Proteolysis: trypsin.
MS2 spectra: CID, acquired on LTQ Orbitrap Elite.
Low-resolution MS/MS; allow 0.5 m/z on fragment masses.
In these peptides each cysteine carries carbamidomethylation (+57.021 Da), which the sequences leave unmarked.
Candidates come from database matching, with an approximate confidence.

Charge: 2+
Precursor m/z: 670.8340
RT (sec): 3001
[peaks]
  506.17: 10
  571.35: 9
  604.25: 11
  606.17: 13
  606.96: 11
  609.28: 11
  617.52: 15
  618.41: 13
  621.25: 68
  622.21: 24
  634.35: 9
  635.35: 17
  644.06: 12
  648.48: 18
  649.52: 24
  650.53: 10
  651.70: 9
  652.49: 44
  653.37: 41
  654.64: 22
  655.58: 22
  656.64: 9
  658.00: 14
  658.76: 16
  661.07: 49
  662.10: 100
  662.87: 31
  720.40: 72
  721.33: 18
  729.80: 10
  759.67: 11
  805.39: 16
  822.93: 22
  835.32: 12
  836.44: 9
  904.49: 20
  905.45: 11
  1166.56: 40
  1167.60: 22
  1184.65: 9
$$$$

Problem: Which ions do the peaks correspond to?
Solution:
506.17 b4
604.25 b5-NH3
621.25 b5
622.21 b5 iso1
662.10 p-H2O++
720.40 y6
721.33 y6 iso1
805.39 b7
835.32 y7
904.49 b8
905.45 b8 iso1
1166.56 b10
1167.60 b10 iso1
1184.65 y10

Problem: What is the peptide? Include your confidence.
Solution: RGYEDAIVFDR (confidence 0.99)